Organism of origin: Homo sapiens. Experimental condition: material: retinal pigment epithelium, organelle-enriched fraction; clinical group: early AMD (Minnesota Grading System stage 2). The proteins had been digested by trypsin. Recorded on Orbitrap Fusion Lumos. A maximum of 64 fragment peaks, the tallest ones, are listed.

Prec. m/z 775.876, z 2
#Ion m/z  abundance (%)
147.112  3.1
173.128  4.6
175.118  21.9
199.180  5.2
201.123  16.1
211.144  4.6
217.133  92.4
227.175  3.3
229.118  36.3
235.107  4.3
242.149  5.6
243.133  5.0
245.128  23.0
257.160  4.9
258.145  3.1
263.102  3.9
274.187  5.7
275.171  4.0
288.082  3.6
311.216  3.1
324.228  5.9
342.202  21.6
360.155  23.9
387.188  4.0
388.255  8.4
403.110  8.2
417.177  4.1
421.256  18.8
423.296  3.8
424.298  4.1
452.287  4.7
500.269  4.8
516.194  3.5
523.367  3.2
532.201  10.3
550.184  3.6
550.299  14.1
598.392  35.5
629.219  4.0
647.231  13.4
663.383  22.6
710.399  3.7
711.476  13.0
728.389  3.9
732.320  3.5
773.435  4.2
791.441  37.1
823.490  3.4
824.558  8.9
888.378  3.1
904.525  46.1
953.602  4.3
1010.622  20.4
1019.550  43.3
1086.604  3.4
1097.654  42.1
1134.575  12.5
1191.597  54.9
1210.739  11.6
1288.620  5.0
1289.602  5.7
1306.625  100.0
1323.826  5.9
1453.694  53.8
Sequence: PFDGDDIQLEFVR [very high]
Modified residues: none
Formula: C70H103N17O23
Calculated monoisotopic mass: 1549.7413 Da
Bonds covered: 12 of 12
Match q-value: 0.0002
Taxon: Homo sapiens
Termini: one end was not made by the enzyme
Order not shown by the fragments: none
Marked peaks:
- 175.118: y1+
- 201.123: internal DI-CO
- 217.133: a2+
- 229.118: internal DI
- 235.107: internal FD-CO
- 242.149: internal IQ
- 243.133: internal LE
- 245.128: b2+
- 257.160: y2-NH3+
- 263.102: internal FD
- 274.187: y2+
- 288.082: internal DGD
- 360.155: b3+
- 403.110: internal DGDD
- 417.177: b4+
- 421.256: y3+
- 532.201: b5+
- 550.299: y4+
- 629.219: b6-H2O+
- 647.231: b6+
- 663.383: y5+
- 773.435: y6-H2O+
- 791.441: y6+
- 888.378: b8+
- 904.525: y7+
- 1019.550: y8+
- 1134.575: y9+
- 1191.597: y10+
- 1288.620: y11-H2O+
- 1289.602: y11-NH3+
- 1306.625: y11+
- 1453.694: y12+